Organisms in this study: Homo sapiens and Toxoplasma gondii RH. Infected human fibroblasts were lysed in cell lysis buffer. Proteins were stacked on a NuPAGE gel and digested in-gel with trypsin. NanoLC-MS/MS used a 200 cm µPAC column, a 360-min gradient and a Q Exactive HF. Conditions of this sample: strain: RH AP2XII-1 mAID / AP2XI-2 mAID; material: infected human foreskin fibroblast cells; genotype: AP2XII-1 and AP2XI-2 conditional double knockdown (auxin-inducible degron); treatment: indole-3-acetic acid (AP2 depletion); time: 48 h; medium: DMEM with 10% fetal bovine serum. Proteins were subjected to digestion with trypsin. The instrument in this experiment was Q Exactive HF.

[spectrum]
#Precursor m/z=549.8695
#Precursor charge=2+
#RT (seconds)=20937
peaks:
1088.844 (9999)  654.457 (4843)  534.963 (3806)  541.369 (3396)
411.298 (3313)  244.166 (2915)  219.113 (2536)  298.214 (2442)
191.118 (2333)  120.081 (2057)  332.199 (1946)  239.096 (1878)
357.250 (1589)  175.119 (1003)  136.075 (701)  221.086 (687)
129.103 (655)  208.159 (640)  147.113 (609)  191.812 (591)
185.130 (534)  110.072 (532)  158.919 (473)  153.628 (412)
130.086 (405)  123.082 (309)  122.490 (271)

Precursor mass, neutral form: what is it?
1097.724 Da, found by subtracting 1.00728 from the m/z and multiplying the difference by 2.

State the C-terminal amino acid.
Lysine (K).

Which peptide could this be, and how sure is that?
AFLLLALLPK
Assignment confidence: confident
Next best: none

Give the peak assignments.
654.457 (y_6) | 541.369 (y_5) | 411.298 (int. LLLA) | 244.166 (y_2) | 219.113 (b_2) | 298.214 (int. LLA) | 191.118 (a_2) | 120.081 (F immonium) | 332.199 (b_3) | 357.250 (y_3) | 129.103 (y_1-H2O) | 147.113 (y_1) | 185.130 (int. LA) | 130.086 (y_1-NH3)

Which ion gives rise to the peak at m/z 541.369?
That peak, m/z 541.369, is y_5: the last 5 residues (ALLPK), charge 1+.

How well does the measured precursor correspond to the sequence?
Error +2.9 ppm vs. calculated m/z 549.8679.

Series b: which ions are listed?
b2 and b3.